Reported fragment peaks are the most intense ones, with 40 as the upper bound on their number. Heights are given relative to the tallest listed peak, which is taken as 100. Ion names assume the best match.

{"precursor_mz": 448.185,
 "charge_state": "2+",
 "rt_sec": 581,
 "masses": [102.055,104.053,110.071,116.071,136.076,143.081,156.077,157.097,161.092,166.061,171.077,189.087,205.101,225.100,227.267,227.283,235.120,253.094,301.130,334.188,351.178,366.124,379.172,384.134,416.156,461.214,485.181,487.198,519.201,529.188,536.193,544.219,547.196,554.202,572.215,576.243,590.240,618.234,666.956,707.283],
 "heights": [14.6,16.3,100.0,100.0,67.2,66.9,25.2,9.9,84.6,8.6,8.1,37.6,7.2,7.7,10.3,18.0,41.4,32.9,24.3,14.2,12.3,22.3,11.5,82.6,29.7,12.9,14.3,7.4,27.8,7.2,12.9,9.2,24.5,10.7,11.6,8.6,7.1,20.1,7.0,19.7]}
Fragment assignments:
  110.07 imm(H)
  161.09 y2
  384.13 int(MDH)
  136.08 imm(Y)
  143.08 y2-H2O
  189.09 b2
  416.16 int(DHY)
  547.20 int(MDHY)
  707.28 y6
  104.05 imm(M)
  485.18 int(TMDH)
  461.21 y4
  572.22 b5
  554.20 b5-H2O
  544.22 a5
  576.24 y5
  171.08 b2-H2O
  487.20 int(DHYA)
Assignment: STMDHYAA - 99%
Modified residues: none | Explained intensity: 58% | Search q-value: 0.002 | Residues the ladder does not order: S1-T2

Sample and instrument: Enzyme used for proteolysis: trypsin. The method of fragmentation was HCD.